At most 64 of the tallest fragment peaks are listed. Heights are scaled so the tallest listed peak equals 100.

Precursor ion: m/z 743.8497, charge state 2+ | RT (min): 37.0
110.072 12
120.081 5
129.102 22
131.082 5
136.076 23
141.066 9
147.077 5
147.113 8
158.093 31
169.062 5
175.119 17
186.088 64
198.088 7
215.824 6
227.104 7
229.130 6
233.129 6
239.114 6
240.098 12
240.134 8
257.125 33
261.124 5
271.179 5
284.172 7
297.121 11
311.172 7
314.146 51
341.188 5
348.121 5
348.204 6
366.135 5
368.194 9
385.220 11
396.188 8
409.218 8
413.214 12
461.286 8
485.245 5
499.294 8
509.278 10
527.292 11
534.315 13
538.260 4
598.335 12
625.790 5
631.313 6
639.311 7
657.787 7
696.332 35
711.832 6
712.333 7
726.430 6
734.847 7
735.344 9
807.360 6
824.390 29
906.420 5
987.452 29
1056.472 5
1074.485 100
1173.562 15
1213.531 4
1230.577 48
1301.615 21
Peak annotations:
175.119  y1
409.218  y3
538.260  y4
639.311  y5
696.332  y6
824.390  y7
987.452  y8
1074.485  y9
1173.562  y10
1230.577  y11
1301.615  y12
186.088  b2
257.125  b3
314.146  b4
413.214  b5
807.360  y7-NH3
1056.472  y9-H2O
169.062  b2-NH3
239.114  b3-H2O
240.098  b3-NH3
297.121  b4-NH3
396.188  b5-NH3
158.093  a2
229.130  a3
385.220  a5
734.847  p-H2O 2+
735.344  p-NH3 2+
136.076  Y immonium
Plausible peptides: {"NAAGVSYQGTEAYR": "almost certain, 99%"}
PTMs: none
Chemical formula: C63H95N19O23
Matched intensity: 70%
Protein match: Peptidyl-prolyl cis-trans isomerase (Esi_0042_0094, D7G0Y5)
Location: 139-152
Observed mass: 1485.685 Da

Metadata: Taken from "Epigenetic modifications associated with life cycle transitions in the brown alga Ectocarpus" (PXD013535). The biological material was derived from Ectocarpus siliculosus. Sample details: strain: Ec32; material: histones from isolated nuclei; extract: acid-extracted histones, SDS-PAGE gel band, protease digest. The proteins had been digested by trypsin. Instrument: Q Exactive HF-X, HCD.